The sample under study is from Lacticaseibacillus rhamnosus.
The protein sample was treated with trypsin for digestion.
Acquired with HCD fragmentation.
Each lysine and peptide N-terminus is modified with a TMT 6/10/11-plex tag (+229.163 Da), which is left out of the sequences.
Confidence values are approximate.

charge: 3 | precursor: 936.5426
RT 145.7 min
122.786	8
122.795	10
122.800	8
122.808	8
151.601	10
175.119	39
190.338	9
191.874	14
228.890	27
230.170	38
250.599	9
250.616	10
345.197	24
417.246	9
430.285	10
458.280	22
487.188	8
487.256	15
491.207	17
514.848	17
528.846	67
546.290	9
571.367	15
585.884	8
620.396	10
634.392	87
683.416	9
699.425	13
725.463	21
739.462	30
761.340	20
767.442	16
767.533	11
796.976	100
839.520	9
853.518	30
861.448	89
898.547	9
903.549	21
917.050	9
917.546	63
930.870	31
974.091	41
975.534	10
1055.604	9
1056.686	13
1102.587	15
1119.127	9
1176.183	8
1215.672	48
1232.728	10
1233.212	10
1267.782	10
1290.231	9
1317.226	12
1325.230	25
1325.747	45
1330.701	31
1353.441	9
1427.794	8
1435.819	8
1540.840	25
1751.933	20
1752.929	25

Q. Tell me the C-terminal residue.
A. It is arginine (R).

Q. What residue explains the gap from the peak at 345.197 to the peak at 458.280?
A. The match is leucine or isoleucine (L/I): gap 113.083, residue mass 113.084.

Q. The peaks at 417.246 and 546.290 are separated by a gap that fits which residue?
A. That is a gap of 129.044, so it matches glutamate (E) (residue mass 129.043).

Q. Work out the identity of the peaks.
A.
175.12: y1
417.25: y3
546.29: y4
861.45: y7
1102.59: y9
1215.67: y10
1330.70: y11
1540.84: y13
1751.93: y15
1119.13: y17^2
345.20: b1
458.28: b2
571.37: b3
699.43: b4
1056.69: b5
528.85: b5^2
1267.78: b7
634.39: b7^2
739.46: b9^2
796.98: b10^2
853.52: b11^2
917.55: b12^2
974.09: b13^2
430.29: a2
930.87: precursor-NH3^3
230.17: whole tag
1752.93: y15 iso1

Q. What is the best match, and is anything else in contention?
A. DIIQKPNPIDLQIPFAEIER [0.99]

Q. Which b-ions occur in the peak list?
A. b1, b2, b3, b4, b5, b7, b9, b10, b11, b12 and b13.